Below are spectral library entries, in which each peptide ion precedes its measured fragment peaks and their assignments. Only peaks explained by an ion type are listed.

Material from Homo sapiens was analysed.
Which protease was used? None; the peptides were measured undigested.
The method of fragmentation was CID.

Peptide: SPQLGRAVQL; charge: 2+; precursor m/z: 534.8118
242.150;0.233 [y2-H2O]
243.133;0.140 [y2-NH3]
260.160;0.153 [y2]
295.140;0.015 [b3-H2O]
313.150;0.017 [b3]
398.239;0.022 [a4]
405.234;0.105 [b8^2+]
408.224;0.029 [b4-H2O]
426.233;0.171 [b4]
442.770;0.105 [y8^2+]
460.258;0.217 [b9-H2O^2+]
469.264;1.000 [b9^2+]
483.256;0.019 [b5]
491.295;0.101 [y9^2+]
586.366;0.023 [y5]
626.362;0.030 [y6-NH3]
639.358;0.056 [b6]
643.389;0.554 [y6]
710.396;0.089 [b7]
756.472;0.229 [y7]
809.464;0.810 [b8]
884.528;0.096 [y8]
937.523;0.051 [b9]
Estimated confidence: confident, 99%

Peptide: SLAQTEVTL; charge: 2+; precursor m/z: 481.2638
201.124;0.123 [b2]
233.150;0.477 [y2]
272.160;0.093 [b3]
314.206;1.000 [y3-H2O]
332.217;0.575 [y3]
400.220;0.379 [b4]
461.262;0.150 [y4]
501.269;0.181 [b5]
562.308;0.375 [y5]
630.310;0.954 [b6]
729.382;0.648 [b7]
812.416;0.152 [b8-H2O]
830.425;0.538 [b8]
Estimated confidence: confident, 99%

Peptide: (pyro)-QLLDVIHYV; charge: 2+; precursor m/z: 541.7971
281.149;0.147 [y2]
418.210;0.645 [y3]
453.234;1.000 [b4]
552.303;0.511 [b5]
630.361;0.489 [y5]
665.389;0.692 [b6]
745.391;0.174 [y6]
Estimated confidence: confident, 99%

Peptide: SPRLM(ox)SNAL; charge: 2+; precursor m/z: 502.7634
203.139;0.084 [y2]
273.119;0.053 [internal SNA]
317.181;0.016 [y3]
341.192;0.023 [b3]
386.203;0.017 [y4-H2O]
393.184;0.071 [b7-NH3^2+]
401.697;0.062 [b7^2+]
404.214;0.074 [y4]
428.210;0.556 [b8-H2O^2+]
428.703;0.774 [b8-NH3^2+]
437.216;1.000 [b8^2+]
450.736;0.020 [y8-NH3^2+]
454.276;0.068 [b4]
470.764;0.085 [prec-CH4SO^2+]
514.280;0.067 [internal PRLM(ox)]
601.313;0.305 [b5]
646.328;0.018 [y6-H2O]
664.333;0.030 [y6]
688.344;0.058 [b6]
785.362;0.033 [b7-NH3]
802.387;0.175 [b7]
855.416;0.021 [b8-H2O]
856.398;0.067 [b8-NH3]
873.424;0.237 [b8]
Estimated confidence: confident, 99%

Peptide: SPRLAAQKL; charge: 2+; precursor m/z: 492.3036
200.103;0.028 [internal AQ]
243.170;0.015 [y2-NH3]
260.197;0.103 [y2]
323.180;0.010 [b3-H2O]
341.193;0.035 [b3]
362.710;0.012 [b7^2+]
370.244;0.016 [y3-H2O]
417.751;0.016 [b8-H2O^2+]
418.243;0.086 [b8-NH3^2+]
426.757;0.065 [b8^2+]
454.277;0.015 [b4]
459.291;0.013 [y4]
525.314;0.142 [b5]
596.352;0.271 [b6]
643.416;0.011 [y6]
696.414;0.011 [a7]
707.383;0.014 [b7-NH3]
724.410;1.000 [b7]
852.503;0.033 [b8]
Estimated confidence: confident, 99%